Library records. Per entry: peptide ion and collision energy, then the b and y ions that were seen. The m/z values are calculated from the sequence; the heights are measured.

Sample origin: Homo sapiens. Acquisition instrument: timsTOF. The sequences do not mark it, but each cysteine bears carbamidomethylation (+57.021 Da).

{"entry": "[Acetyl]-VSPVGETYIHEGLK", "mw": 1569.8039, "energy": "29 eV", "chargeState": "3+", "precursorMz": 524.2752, "peak_list": [[292.164, 900, "y5(2+)"], [317.218, 323, "y3"], [326.171, 229, "b3"], [348.706, 341, "y6(2+)"], [430.237, 747, "y7(2+)"], [480.761, 318, "y8(2+)"], [545.282, 365, "y9(2+)"], [563.282, 977, "b10(2+)"], [573.793, 776, "y10(2+)"], [583.320, 1000, "y5"], [623.327, 865, "y11(2+)"], [671.854, 759, "y12(2+)"], [696.404, 506, "y6"], [715.370, 506, "y13(2+)"], [859.467, 577, "y7"], [960.515, 229, "y8"], [1146.579, 371, "y10"], [1245.647, 177, "y11"], [1254.600, 147, "b11"]]}

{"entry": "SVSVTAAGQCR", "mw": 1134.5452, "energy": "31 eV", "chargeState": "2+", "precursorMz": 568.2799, "peak_list": [[274.140, 120, "b3"], [335.150, 114, "y2"], [373.208, 71, "b4"], [463.208, 112, "y3"], [474.256, 122, "b5"], [520.230, 472, "y4"], [545.293, 99, "b6"], [591.267, 710, "y5"], [616.330, 44, "b7"], [662.304, 527, "y6"], [763.352, 1000, "y7"], [862.420, 109, "y8"], [949.452, 182, "y9"]]}

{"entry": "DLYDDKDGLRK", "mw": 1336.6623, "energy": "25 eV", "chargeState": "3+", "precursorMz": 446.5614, "peak_list": [[208.653, 56, "y3(2+)"], [358.724, 143, "y6(2+)"], [392.182, 103, "b3"], [416.238, 199, "y7(2+)"], [473.319, 162, "y4"], [473.751, 189, "y8(2+)"], [555.283, 1000, "y9(2+)"], [588.346, 221, "y5"], [611.825, 111, "y10(2+)"], [716.441, 161, "y6"], [750.330, 121, "b6"], [831.468, 89, "y7"], [865.357, 89, "b7"], [946.495, 149, "y8"]]}

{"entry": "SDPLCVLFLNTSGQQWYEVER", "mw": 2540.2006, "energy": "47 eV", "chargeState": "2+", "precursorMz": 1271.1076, "peak_list": [[304.162, 625, "y2"], [403.230, 760, "y3"], [413.203, 1000, "b4"], [532.273, 664, "y4"], [573.234, 740, "b5"], [672.302, 404, "b6"], [695.336, 808, "y5"], [785.386, 779, "b7"], [881.415, 404, "y6"], [932.455, 442, "b8"], [1009.474, 644, "y7"], [1045.539, 423, "b9"], [1194.554, 740, "y9"], [1260.629, 279, "b11"], [1281.586, 760, "y10"], [1347.661, 433, "b12"], [1382.634, 760, "y11"], [1404.683, 385, "b13"], [1496.676, 308, "y12"], [1532.741, 356, "b14"], [1609.760, 240, "y13"], [1660.800, 433, "b15"]]}

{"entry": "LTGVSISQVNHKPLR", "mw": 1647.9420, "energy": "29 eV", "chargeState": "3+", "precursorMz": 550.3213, "peak_list": [[272.160, 294, "b3"], [288.203, 93, "y2"], [371.229, 84, "b4"], [382.730, 115, "y6(2+)"], [385.256, 183, "y3"], [458.261, 138, "b5"], [496.293, 249, "y8(2+)"], [513.351, 358, "y4"], [539.809, 202, "y9(2+)"], [571.345, 144, "b6"], [596.352, 175, "y10(2+)"], [639.867, 1000, "y11(2+)"], [650.410, 119, "y5"], [681.380, 257, "b13(2+)"], [689.402, 269, "y12(2+)"], [717.912, 804, "y13(2+)"], [764.453, 543, "y6"], [768.436, 391, "y14(2+)"], [863.521, 130, "y7"], [991.580, 160, "y8"], [999.547, 142, "b10"], [1078.612, 115, "y9"], [1191.696, 93, "y10"], [1278.728, 126, "y11"]]}

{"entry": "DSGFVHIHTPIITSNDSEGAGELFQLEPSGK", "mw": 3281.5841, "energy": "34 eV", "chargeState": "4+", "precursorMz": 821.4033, "peak_list": [[291.166, 445, "y3"], [379.706, 710, "y7(2+)"], [388.219, 1000, "y4"], [407.156, 345, "b4"], [453.240, 935, "y8(2+)"], [497.741, 470, "b9(2+)"], [509.782, 495, "y9(2+)"], [517.262, 805, "y5"], [574.303, 620, "y10(2+)"], [602.809, 420, "b11(2+)"], [602.814, 385, "y11(2+)"], [630.346, 590, "y6"], [638.333, 550, "y12(2+)"], [643.283, 195, "b6"], [659.351, 350, "b12(2+)"], [666.843, 470, "y13(2+)"], [709.875, 240, "b13(2+)"], [731.365, 440, "y14(2+)"], [756.367, 545, "b7"], [758.404, 320, "y7"], [810.412, 570, "b15(2+)"], [867.926, 480, "b16(2+)"], [905.473, 690, "y8"], [911.442, 440, "b17(2+)"], [975.963, 395, "b18(2+)"], [983.455, 170, "y19(2+)"], [994.474, 215, "b9"], [1004.474, 540, "b19(2+)"], [1018.557, 290, "y9"], [1039.993, 430, "b20(2+)"], [1039.997, 325, "y20(2+)"], [1068.503, 475, "b21(2+)"], [1091.527, 260, "b10"], [1096.540, 270, "y21(2+)"], [1133.025, 220, "b22(2+)"], [1145.066, 375, "y22(2+)"], [1147.599, 295, "y10"], [1189.567, 870, "b23(2+)"], [1204.611, 150, "b11"], [1204.621, 210, "y11"], [1263.101, 190, "b24(2+)"], [1264.119, 335, "y24(2+)"], [1275.658, 165, "y12"], [1327.130, 435, "b25(2+)"], [1332.679, 200, "y13"], [1540.770, 185, "y29(2+)"]]}

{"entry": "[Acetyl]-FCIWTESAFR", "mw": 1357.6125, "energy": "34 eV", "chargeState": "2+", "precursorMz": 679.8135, "peak_list": [[350.117, 674, "b2"], [393.224, 221, "y3"], [463.201, 306, "b3"], [480.257, 663, "y4"], [609.299, 430, "y5"], [649.280, 229, "b4"], [710.347, 457, "y6"], [750.328, 287, "b5"], [879.371, 209, "b6"], [896.426, 1000, "y7"], [966.403, 128, "b7"], [1009.510, 694, "y8"], [1169.541, 252, "y9"]]}

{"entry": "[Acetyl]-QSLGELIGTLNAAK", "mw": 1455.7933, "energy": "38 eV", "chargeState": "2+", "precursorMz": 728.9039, "peak_list": [[258.108, 880, "b2"], [371.193, 710, "b3"], [403.230, 654, "y4"], [428.214, 352, "b4"], [516.314, 371, "y5"], [557.257, 566, "b5"], [617.362, 459, "y6"], [670.341, 862, "b6"], [674.383, 1000, "y7"], [783.425, 201, "b7"], [787.467, 409, "y8"], [900.551, 201, "y9"], [941.494, 509, "b9"], [1029.594, 591, "y10"], [1054.578, 314, "b10"], [1086.615, 736, "y11"], [1199.699, 289, "y12"]]}

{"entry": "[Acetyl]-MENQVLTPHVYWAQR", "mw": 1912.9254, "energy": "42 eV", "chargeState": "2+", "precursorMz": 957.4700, "peak_list": [[303.101, 1000, "b2"], [303.178, 820, "y2"], [374.215, 729, "y3"], [417.144, 549, "b3"], [545.202, 604, "b4"], [560.294, 478, "y4"], [644.271, 775, "b5"], [723.357, 721, "y5"], [757.355, 928, "b6"], [858.403, 279, "b7"], [959.485, 946, "y7"], [1056.537, 793, "y8"], [1157.585, 604, "y9"], [1191.583, 613, "b10"], [1270.669, 333, "y10"], [1354.646, 315, "b11"]]}

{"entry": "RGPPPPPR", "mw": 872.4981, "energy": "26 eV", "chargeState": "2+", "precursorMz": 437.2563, "peak_list": [[214.130, 119, "b2"], [272.172, 100, "y2"], [311.183, 170, "b3"], [369.224, 167, "y3"], [408.235, 216, "b4"], [466.277, 227, "y4"], [505.288, 258, "b5"], [563.330, 652, "y5"], [602.341, 102, "b6"], [660.383, 836, "y6"], [699.394, 160, "b7"], [717.404, 1000, "y7"]]}

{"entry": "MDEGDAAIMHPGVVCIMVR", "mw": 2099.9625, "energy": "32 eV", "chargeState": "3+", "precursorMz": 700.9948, "peak_list": [[247.075, 564, "b2"], [376.117, 282, "b3"], [467.254, 779, "y8(2+)"], [515.780, 742, "y9(2+)"], [536.215, 528, "b10(2+)"], [548.166, 374, "b5"], [584.310, 834, "y10(2+)"], [649.830, 405, "y11(2+)"], [678.343, 282, "y5"], [706.372, 656, "y12(2+)"], [741.891, 785, "y13(2+)"], [777.409, 540, "y14(2+)"], [777.411, 215, "y6"], [803.324, 251, "b8"], [834.923, 448, "y15(2+)"], [863.433, 1000, "y16(2+)"], [876.479, 362, "y7"], [927.955, 417, "y17(2+)"], [933.501, 454, "y8"], [985.468, 564, "y18(2+)"], [1030.554, 166, "y9"], [1167.613, 166, "y10"], [1298.653, 362, "y11"]]}